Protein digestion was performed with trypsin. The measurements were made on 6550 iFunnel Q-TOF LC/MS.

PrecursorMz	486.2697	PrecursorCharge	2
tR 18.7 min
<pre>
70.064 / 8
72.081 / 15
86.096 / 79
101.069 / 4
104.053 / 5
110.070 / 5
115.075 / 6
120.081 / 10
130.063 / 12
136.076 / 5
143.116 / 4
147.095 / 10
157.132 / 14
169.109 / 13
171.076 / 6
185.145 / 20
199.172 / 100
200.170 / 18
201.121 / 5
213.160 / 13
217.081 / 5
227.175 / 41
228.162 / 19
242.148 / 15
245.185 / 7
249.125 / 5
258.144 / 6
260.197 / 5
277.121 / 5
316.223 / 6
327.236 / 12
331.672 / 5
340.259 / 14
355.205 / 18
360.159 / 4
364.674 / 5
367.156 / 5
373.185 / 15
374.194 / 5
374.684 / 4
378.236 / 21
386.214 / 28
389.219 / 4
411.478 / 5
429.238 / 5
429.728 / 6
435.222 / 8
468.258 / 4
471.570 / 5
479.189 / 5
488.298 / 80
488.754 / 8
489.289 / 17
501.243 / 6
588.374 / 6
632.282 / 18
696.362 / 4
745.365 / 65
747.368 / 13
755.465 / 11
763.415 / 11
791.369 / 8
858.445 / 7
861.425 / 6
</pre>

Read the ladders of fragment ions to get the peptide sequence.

The precursor appears at m/z 486.2697 with charge 2+; its neutral mass is 970.525 Da.

y-ion series, C-terminus onward, starting at 19.018 (water plus a proton):
y ion 386.214: +367.196 = residues not identified by this step
y ion 501.243: +115.029 = D
y ion 632.282: +131.039 = M
y ion 745.365: +113.083 = L/I
y ion 858.445: +113.080 = L/I
What remains between the final y ion and the whole peptide (MH+)? 113.09 = L/I

Here is the b series, read from the N-terminus and starting from a proton (1.007):
b2 227.175: +226.168 = possibly L/I + L/I
b3 340.259: +113.084 = L/I

Partial sequence: LLLMD[gap 367.196]. Any L could be I.

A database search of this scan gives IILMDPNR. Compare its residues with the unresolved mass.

PNR accounts for the 367.196 gap (calc. 367.197).
Peptide mass: 970.527 Da (calculated).

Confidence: near certain, 99%
Peak annotations:
y3	386.214
y4	501.243
y5	632.282
y6	745.365
y6^2	373.185
y7	858.445
y7^2	429.728
b2	227.175
b3	340.259
y6-NH3^2	364.674
int. LMD	360.159
P immonium	70.064
L/I immonium	86.096
M immonium	104.053